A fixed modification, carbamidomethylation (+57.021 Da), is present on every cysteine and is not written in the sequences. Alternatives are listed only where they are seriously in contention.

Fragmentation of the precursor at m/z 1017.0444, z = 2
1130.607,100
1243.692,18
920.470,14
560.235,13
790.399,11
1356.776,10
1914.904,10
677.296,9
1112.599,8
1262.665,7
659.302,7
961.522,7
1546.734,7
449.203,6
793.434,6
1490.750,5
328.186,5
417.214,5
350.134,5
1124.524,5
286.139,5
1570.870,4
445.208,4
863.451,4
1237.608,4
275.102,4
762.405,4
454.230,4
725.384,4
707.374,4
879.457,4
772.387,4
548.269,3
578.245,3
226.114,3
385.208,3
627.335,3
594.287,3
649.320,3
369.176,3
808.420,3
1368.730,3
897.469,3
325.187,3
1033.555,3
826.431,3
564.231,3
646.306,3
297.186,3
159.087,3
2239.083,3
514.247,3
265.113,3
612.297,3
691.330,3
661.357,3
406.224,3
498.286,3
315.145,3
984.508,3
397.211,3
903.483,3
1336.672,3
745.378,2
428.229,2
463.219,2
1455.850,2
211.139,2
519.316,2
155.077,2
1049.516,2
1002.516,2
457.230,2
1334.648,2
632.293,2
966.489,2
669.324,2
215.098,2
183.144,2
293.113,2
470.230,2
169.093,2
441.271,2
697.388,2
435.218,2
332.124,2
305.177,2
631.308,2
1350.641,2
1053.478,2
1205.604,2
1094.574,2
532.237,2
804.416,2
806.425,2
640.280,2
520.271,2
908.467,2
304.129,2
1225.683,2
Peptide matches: {"EYGIDVLIPIGGEGTLTASK": "99%"}
Modifications: none | Elemental formula: C91H149N21O31 | Share of listed intensity explained: 56% | Order taken from the database: E1-Y2, E13-T15, L16-K20
Fragment matches: 519.316 is y5, 806.425 is y8 +EGT, 863.451 is y9 +G, 920.470 is y10 +G, 1033.555 is y11 +I, 1130.607 is y12 +P, 1243.692 is y13 +I, 1356.776 is y14 +L, 1455.850 is y15 +V, 1570.870 is y16 +D, 293.113 is b2 +EY, 350.134 is b3 +G, 463.219 is b4 +I, 578.245 is b5 +D, 790.399 is b7 +VL, 903.483 is b8 +I, 1112.599 is y12-H2O, 1225.683 is y13-H2O, 275.102 is b2-H2O, 332.124 is b3-H2O, 445.208 is b4-H2O, 560.235 is b5-H2O, 659.302 is b6-H2O, 772.387 is b7-H2O, 762.405 is a7, 286.139 is internal-GID, 325.187 is internal-PIGG, 328.186 is internal-IDV, 385.208 is internal-GIDV, 441.271 is internal-IDVL, 449.203 is internal-YGID, 454.230 is internal-PIGGE

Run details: The specimen is from Streptomyces rimosus subsp. rimosus. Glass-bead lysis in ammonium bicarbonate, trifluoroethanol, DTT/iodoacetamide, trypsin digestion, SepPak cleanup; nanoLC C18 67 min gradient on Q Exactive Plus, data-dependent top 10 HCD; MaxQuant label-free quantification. Sample conditions: material: cells. Cleavage enzyme: trypsin. Fragments with a clear isotope pattern were recalculated as singly charged ions.